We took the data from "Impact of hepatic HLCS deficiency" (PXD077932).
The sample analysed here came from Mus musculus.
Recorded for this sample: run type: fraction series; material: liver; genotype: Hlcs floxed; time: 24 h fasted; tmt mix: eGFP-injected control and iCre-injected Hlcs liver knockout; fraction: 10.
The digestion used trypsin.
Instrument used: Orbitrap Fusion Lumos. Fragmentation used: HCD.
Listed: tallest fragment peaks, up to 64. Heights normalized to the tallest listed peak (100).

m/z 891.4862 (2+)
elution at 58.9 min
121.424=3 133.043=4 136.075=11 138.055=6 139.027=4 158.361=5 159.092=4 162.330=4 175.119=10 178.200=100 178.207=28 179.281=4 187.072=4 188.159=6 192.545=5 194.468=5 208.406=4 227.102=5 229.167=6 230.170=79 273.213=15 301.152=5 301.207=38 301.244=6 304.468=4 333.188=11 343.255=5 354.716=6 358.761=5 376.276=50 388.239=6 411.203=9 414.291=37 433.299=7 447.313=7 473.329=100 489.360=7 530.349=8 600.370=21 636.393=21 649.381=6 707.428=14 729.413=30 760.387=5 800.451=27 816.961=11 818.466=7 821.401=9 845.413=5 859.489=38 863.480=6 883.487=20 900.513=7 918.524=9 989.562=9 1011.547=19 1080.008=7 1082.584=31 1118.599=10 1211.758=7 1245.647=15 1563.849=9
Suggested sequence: [+229.1629]-ALWEAM[+15.9949]QAYPK[+229.1629]
How sure: near certain, 99%
Runners-up: -
PTMs: a TMT 6/10/11-plex tag on the N-terminus, oxidation on M6 and a TMT 6/10/11-plex tag on K11; Calculated mass: 1780.9588 Da; Mass error: -0.5 ppm; Explained intensity: 63%; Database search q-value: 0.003; Protein's organism: Mus musculus; Neutral mass: 1780.958 Da; Residues whose order the peaks leave open: M6-Q7
Ion assignments:
  376.276 y1
  473.329 y2
  636.393 y3
  707.428 y4
  301.207 b1
  414.291 b2
  600.370 b3
  729.413 b4
  800.451 b5
  818.466 y5-NH3
  918.524 y6-CH4SO
  989.562 y7-CH4SO
  1118.599 y8-CH4SO
  883.487 b6-CH4SO
  1011.547 b7-CH4SO
  1082.584 b8-CH4SO
  1245.647 b9-CH4SO
  273.213 a1
  859.489 precursor-CH4SO++
  136.075 imm. Y
  159.092 imm. W
  230.170 whole tag